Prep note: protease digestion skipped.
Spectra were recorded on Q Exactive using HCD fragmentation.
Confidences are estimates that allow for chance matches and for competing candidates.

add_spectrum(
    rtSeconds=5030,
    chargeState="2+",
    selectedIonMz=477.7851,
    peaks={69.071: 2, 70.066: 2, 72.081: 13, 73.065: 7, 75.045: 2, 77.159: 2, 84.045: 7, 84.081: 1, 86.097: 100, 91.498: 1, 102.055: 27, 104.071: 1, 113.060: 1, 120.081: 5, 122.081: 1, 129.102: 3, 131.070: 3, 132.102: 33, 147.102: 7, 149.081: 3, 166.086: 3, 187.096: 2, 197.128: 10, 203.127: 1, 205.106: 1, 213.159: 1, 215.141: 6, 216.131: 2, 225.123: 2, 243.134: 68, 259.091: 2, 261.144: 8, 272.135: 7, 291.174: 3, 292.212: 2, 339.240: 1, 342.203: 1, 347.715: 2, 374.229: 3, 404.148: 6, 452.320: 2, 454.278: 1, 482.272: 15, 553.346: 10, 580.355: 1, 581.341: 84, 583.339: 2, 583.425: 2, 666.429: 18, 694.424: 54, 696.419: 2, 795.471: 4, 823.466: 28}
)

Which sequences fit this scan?
RDPLVIEL
Reliability: 0.99

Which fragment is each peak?
70.066 is imm. P; 72.081 is imm. V; 84.045 is imm. E-H2O; 86.097 is imm. L/I; 102.055 is imm. E; 132.102 is y1; 213.159 is int(LV); 243.134 is y2-H2O; 261.144 is y2; 272.135 is b2; 291.174 is b5^2; 342.203 is int(VIE); 347.715 is b6^2; 374.229 is y3; 454.278 is a4; 482.272 is b4; 553.346 is a5; 581.341 is b5; 666.429 is a6; 694.424 is b6; 795.471 is a7; 823.466 is b7

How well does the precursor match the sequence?
The calculated value is m/z 477.7846, and the resulting error is +1.1 ppm.

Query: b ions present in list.
b2, b4, b5, b6 and b7.

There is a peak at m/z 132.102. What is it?
The peak at m/z 132.102 is the ion y1, which here means the last residue (L), charge 1+.

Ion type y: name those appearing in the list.
y1, y2 and y3.